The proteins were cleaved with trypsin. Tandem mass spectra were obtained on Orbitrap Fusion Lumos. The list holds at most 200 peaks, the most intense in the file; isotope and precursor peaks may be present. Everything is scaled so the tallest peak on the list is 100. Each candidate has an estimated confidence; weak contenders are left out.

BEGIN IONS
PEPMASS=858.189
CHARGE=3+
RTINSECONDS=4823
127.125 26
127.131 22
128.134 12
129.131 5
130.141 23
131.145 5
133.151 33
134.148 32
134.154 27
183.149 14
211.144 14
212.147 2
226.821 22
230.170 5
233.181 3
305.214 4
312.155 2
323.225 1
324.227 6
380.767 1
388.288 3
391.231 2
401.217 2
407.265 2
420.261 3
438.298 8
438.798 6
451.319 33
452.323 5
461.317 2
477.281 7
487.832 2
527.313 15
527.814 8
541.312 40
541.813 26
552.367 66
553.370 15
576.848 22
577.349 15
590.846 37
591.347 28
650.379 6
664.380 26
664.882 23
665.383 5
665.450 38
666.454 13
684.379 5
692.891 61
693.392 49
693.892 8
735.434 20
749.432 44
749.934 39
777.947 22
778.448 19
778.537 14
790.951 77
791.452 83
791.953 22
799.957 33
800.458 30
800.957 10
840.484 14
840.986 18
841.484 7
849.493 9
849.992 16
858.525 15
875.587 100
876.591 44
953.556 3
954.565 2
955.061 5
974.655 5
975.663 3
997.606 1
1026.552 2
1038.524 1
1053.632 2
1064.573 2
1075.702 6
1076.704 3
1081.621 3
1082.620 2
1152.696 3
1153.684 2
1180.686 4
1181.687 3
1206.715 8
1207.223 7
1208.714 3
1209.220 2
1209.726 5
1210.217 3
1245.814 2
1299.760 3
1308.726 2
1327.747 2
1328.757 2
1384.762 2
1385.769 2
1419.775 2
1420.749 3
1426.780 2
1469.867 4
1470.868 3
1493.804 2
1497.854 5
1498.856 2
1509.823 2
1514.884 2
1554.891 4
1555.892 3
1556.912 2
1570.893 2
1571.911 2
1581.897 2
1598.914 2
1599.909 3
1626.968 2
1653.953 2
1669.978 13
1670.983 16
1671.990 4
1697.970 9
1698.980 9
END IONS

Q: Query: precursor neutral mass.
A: 2571.545 Da, from (m/z − 1.00728) × 3.

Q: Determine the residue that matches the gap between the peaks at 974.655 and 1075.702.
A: Gap 101.047: threonine (T), residue mass 101.048.

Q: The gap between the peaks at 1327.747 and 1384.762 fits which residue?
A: Here the gap is 57.015, a match for glycine (G) with its residue mass of 57.021.

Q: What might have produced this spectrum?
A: {"(tmtpro)-RLHQNQVFGLTVPLITK(tmtpro)": 0.99}

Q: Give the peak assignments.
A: 451.319: y1 | 552.367: y2 | 665.450: y3 | 778.537: y4 | 875.587: y5 | 438.298: y5^2 | 974.655: y6 | 487.832: y6^2 | 1075.702: y7 | 1245.814: y9 | 461.317: b1 | 420.261: b4^2 | 953.556: b5 | 477.281: b5^2 | 1081.621: b6 | 541.312: b6^2 | 1180.686: b7 | 590.846: b7^2 | 1327.747: b8 | 664.380: b8^2 | 1384.762: b9 | 692.891: b9^2 | 1497.854: b10 | 749.432: b10^2 | 1598.914: b11 | 799.957: b11^2 | 1697.970: b12 | 849.493: b12^2 | 324.227: y3-18^2 | 380.767: y4-18^2 | 684.379: b9-17^2 | 790.951: b11-18^2 | 840.484: b12-18^2 | 840.986: b12-17^2 | 1152.696: a7 | 1299.760: a8 | 1469.867: a10 | 1669.978: a12 | 183.149: internal PL-28 | 211.144: internal PL | 305.214: whole tag | 127.125: reporter | 127.131: reporter | 128.134: reporter | 129.131: reporter | 130.141: reporter | 131.145: reporter | 133.151: reporter | 134.148: reporter | 134.154: reporter | 212.147: internal PL isotope | 438.798: y5^2 isotope | 452.323: y1 isotope | 541.813: b6^2 isotope | 553.370: y2 isotope | 591.347: b7^2 isotope | 664.882: b8^2 isotope | 665.383: b8^2 2nd isotope | 666.454: y3 isotope | 693.392: b9^2 isotope | 693.892: b9^2 2nd isotope | 749.934: b10^2 isotope | 791.452: b11-18^2 isotope | 791.953: b11-18^2 2nd isotope | 800.458: b11^2 isotope | 800.957: b11^2 2nd isotope | 841.484: b12-17^2 isotope | 849.992: b12^2 isotope | 876.591: y5 isotope | 954.565: b5 isotope | 975.663: y6 isotope | 1076.704: y7 isotope | 1082.620: b6 isotope | 1181.687: b7 isotope | 1328.757: b8 isotope | 1385.769: b9 isotope | 1470.868: a10 isotope | 1498.856: b10 isotope | 1599.909: b11 isotope | 1670.983: a12 isotope | 1671.990: a12 2nd isotope | 1698.980: b12 isotope